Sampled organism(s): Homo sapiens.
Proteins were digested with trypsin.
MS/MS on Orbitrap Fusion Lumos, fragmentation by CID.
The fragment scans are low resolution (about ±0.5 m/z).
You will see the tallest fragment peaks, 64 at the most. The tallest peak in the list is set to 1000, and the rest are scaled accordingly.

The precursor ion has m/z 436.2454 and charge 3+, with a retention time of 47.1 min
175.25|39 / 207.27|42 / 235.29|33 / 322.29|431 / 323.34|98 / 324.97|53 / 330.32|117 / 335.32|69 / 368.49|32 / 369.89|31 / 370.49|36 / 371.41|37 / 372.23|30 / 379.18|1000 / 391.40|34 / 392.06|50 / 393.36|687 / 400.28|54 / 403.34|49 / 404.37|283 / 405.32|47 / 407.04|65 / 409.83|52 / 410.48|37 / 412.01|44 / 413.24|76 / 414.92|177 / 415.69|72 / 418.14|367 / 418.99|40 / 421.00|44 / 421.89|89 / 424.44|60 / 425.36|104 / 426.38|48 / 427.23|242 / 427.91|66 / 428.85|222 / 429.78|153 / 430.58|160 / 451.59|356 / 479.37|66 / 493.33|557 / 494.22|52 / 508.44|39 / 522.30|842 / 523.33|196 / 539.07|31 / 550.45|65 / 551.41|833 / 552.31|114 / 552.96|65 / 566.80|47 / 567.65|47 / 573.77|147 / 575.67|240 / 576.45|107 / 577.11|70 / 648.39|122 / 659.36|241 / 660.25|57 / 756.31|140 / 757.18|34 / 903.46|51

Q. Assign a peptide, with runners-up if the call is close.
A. (tmtpro)-VFPHAEFR (99%)

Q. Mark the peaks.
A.
175.25  y1
322.29  y2
330.32  y5++
379.18  y6++
393.36  b4++
404.37  b1
405.32  b1 isotope
428.85  b5++
430.58  prec-H2O+++
493.33  b6++
522.30  y4
523.33  y4 isotope
551.41  b2
552.31  b2 isotope
648.39  b3
659.36  y5
660.25  y5 isotope
756.31  y6
757.18  y6 isotope
903.46  y7

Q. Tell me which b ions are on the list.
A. b1, b2, b3, b4, b5 and b6.